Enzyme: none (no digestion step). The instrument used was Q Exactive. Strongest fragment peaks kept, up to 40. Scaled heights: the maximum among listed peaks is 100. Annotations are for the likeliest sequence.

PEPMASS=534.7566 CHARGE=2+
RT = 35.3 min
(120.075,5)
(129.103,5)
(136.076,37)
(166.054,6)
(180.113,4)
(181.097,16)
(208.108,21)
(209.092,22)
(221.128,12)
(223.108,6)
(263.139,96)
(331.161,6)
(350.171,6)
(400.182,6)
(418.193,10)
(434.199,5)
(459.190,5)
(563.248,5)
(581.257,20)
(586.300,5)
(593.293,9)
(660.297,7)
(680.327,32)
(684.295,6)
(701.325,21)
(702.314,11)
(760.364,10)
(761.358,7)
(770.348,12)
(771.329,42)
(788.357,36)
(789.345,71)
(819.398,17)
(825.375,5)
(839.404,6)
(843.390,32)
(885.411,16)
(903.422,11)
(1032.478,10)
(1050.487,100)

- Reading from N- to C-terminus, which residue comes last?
  Phenylalanine, i.e. F.

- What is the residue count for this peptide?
  9 residues in total.

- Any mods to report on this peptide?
  The answer is no.

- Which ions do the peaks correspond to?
  - y2, 263.139
- y3, 350.171
- y5, 593.293
- y6, 680.327
- y7, 843.390
- b8, 903.422
- y7-18, 825.375
- b2-18, 208.108
- b2-17, 209.092
- b4-17, 459.190
- b5-18, 586.300
- b6-18, 701.325
- b6-17, 702.314
- b7-18, 788.357
- b7-17, 789.345
- b8-18, 885.411
- internal SKD, 331.161
- internal SKDS, 418.193
- imm Y, 136.076

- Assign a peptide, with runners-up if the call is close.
  QPYSKDSPF
Match confidence: 99%

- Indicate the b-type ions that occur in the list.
  b8.

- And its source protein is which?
  DNA repair protein XRCC1 (XRCC1, P18887), residues 134 to 142.